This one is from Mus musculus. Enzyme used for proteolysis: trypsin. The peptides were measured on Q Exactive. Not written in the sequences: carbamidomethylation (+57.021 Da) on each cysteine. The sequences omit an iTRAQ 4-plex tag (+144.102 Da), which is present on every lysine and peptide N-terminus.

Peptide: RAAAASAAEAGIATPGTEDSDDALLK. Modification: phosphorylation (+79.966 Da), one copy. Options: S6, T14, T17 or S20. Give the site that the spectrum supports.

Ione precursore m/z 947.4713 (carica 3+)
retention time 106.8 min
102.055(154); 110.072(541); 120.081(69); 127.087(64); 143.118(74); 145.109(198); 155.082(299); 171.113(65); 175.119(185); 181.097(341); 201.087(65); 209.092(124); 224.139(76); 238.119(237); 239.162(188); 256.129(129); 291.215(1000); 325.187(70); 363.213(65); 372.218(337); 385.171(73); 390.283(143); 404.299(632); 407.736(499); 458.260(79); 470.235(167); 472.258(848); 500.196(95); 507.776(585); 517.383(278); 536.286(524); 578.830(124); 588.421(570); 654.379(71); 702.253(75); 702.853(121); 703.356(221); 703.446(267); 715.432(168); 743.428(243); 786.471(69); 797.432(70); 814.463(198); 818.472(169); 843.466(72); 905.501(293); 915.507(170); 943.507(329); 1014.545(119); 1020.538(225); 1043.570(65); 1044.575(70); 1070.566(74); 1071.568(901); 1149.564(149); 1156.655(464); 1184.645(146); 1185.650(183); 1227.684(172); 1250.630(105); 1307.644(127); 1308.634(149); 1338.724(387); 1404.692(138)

The modification must be on T14, not on T17, to fit y12++ at 702.853, y11 at 1307.644 and y12 at 1404.692. ion(s): y7 at 905.501, y8 at 1020.538 and y12 at 1404.692 | fits: T14 | does not fit: S20. With the modification on T14 there is a fit to b9++ at 472.258, b10++ at 507.776 and b11 at 1071.568; with it on S6 there is not. The location is T14: RAAAASAAEAGIAT[+79.9663]PGTEDSDDALLK.

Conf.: 99%
Labelled peaks: Imm-E (102.055), internal-PG-CO (127.087), internal-GI-CO (143.118), cleaved tag (145.109), internal-PG (155.082), internal-GI (171.113), internal-AE (201.087), internal-PGT-H2O (238.119), internal-PGT (256.129), y1 (291.215), b7-H2O++ (363.213), b7++ (372.218), internal-PGTE (385.171), y2 (404.299), b8++ (407.736), b9++ (472.258), internal-PGTED (500.196), b10++ (507.776), y3 (517.383), b11++ (536.286), y4 (588.421), b6-H2O (654.379), y12++ (702.853), y5 (703.446), a7 (715.432), b7 (743.428), a8 (786.471), b8-NH3 (797.432), b8 (814.463), y6 (818.472), y7 (905.501), a9 (915.507), b9 (943.507), b10 (1014.545), y8 (1020.538), a11 (1043.570), a11 isotope (1044.575), b11 (1071.568), a12 (1156.655), b12 (1184.645), b12 isotope (1185.650), y10 (1250.630), y11 (1307.644), b14-H3PO4 (1338.724), y12 (1404.692)